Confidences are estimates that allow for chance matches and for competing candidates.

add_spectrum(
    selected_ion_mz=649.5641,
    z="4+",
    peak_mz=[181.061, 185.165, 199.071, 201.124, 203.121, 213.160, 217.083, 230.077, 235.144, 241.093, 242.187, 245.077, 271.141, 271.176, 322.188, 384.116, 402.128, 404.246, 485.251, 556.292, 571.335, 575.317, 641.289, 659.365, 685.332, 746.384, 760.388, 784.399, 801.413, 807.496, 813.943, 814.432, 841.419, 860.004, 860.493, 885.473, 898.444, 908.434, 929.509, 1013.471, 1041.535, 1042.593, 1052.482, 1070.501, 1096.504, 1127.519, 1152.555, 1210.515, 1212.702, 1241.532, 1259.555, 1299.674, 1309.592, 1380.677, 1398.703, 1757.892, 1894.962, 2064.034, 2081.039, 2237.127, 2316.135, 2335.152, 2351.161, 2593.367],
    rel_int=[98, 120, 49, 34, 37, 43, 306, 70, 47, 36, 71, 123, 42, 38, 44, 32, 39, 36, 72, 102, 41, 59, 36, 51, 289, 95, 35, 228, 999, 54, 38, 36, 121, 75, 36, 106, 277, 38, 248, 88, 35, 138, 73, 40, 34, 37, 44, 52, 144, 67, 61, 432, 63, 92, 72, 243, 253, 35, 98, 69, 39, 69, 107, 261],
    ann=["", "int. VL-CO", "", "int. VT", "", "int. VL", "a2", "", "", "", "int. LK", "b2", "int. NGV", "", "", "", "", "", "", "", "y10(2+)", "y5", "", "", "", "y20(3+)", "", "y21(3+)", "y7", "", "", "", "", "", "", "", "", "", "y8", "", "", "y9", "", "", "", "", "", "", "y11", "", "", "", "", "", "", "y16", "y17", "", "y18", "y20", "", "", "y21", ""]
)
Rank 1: DENGVWHGEETEAVLKPEAVTER 0.99
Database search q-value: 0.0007
Neutral mass: 2594.227 Da
Residues whose order the peaks leave open: D1-E2, G4-V5, G8-E12, P17-E18, A19-R23

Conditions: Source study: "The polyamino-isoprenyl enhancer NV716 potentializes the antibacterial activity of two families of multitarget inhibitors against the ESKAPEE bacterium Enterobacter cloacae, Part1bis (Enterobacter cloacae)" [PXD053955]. In terms of species, the sample is from Enterobacter cloacae. Conditions of this sample: strain: ATCC 23355; material: cell lysate; extract: streptavidin enrichment of click-labelled proteins. The digesting enzyme was trypsin. Instrument: Q Exactive Plus. Processing: isotope clusters collapsed and converted to charge 1; other peaks left as measured.